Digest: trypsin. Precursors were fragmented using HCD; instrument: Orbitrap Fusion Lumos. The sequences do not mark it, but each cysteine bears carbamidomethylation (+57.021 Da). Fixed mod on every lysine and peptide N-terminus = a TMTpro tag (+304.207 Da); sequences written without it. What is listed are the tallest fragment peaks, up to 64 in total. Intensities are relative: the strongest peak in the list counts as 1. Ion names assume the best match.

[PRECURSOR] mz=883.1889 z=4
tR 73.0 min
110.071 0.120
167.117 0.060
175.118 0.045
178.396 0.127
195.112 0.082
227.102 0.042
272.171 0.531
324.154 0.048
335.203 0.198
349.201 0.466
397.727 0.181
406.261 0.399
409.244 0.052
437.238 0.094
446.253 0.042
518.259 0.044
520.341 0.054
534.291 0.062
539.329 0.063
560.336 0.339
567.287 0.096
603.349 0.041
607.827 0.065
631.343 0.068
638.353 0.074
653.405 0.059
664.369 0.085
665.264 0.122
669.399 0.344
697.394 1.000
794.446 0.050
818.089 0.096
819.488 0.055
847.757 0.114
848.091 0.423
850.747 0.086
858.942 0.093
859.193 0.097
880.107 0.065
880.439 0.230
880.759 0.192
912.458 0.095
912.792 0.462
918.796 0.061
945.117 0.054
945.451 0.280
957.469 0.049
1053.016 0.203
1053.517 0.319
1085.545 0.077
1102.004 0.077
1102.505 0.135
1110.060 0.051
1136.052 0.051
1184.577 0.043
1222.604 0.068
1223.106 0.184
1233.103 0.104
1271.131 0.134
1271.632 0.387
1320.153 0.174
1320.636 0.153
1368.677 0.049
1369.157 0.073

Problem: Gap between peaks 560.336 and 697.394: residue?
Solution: The spacing comes out at 137.058. That corresponds to histidine (H), residue mass 137.059.

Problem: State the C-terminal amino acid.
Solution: Arginine, R.

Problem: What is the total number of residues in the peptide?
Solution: It has 26 residues.

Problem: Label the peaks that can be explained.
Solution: {"175.118": "y1", "272.171": "y2", "665.264": "y5", "1102.004": "y16++", "945.117": "y22+++", "406.261": "b1", "560.336": "b3", "697.394": "b4", "349.201": "b4++", "794.446": "b5", "397.727": "b5++", "446.253": "b6++", "607.827": "b9++", "664.369": "b10++", "567.287": "y5-H3PO4", "638.353": "y8-H3PO4++", "1053.016": "y16-H3PO4++", "1222.604": "y19-H3PO4++", "1271.131": "y20-H3PO4++", "669.399": "a4", "167.117": "int(PP-CO)", "195.112": "int(PP)", "227.102": "int(PE)", "324.154": "int(PPE)", "437.238": "int(PPEI)", "518.259": "int(PPPPE)", "534.291": "int(PPPEI)", "631.343": "int(PPPPEI)", "110.071": "immonium H", "1053.517": "y16-H3PO4++ M+1", "1102.505": "y16++ M+1", "1223.106": "y19-H3PO4++ M+1", "1271.632": "y20-H3PO4++ M+1"}

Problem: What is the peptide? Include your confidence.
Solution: TPGHPPPPEIPSELGACDFEKPES(ph)PR, 0.99